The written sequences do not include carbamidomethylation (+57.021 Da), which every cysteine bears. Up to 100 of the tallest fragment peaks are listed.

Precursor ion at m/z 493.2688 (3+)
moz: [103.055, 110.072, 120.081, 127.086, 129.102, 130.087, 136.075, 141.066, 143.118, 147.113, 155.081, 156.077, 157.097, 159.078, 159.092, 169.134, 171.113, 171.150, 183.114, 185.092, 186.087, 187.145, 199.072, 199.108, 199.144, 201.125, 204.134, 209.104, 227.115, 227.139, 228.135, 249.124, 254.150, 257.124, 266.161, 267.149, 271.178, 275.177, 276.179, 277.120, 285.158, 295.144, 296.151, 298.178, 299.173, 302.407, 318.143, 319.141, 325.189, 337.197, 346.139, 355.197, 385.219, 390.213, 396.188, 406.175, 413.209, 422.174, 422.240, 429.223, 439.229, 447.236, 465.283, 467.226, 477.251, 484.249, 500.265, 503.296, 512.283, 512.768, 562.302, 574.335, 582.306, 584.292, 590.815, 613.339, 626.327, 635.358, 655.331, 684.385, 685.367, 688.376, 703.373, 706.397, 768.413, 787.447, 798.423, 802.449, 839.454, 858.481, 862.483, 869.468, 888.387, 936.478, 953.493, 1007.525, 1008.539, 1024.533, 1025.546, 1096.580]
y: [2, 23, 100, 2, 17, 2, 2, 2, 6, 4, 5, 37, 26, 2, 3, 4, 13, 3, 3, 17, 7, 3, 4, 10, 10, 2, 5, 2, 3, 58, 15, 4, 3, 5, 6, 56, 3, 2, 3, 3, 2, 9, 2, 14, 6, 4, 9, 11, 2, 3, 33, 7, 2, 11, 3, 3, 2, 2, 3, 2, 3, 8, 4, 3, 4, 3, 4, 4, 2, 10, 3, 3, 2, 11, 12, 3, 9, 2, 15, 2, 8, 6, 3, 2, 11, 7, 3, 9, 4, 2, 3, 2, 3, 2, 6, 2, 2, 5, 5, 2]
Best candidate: (+27.99)-VVAGVANALAHKYH
Probability: 0.85
PTMs: formylation on the N-terminus
Molecular formula: C67H104N20O18
Share of listed intensity explained: 38%
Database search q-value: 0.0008
Neutral mass: 1476.785 Da
Order not fixed by the main ion series: V1-V2
Explained peaks: 110.07: immonium H, 136.08: immonium Y, 156.08: y1, 199.14: a2, 227.14: b2, 228.14: int VAG, 257.12: int ANA, 285.16: int VAN, 298.18: b3, 299.17: int NAL, 319.14: y2, 337.20: int AHK, 355.20: b4, 429.22: y3-H2O, 447.24: y3, 477.25: y8++, 500.27: int AHKY, 512.77: y9++, 562.30: y10++, 582.31: y11-NH3++, 584.29: y4, 590.82: y11++, 626.33: y12++, 655.33: y5, 768.41: y6, 839.45: y7, 936.48: y8-NH3, 953.49: y8, 1024.53: y9

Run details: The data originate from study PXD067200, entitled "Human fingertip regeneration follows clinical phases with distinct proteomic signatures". The sample material stems from Homo sapiens. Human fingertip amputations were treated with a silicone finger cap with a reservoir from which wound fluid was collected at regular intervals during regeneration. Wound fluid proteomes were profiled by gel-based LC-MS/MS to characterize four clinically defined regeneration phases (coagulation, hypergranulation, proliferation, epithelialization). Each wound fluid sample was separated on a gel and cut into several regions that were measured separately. Sample details: material: wound fluid; clinical group: fingertip amputation wound; treatment: silicone finger cap. Proteins were proteolysed with trypsin. Instrument for these spectra: Q Exactive HF.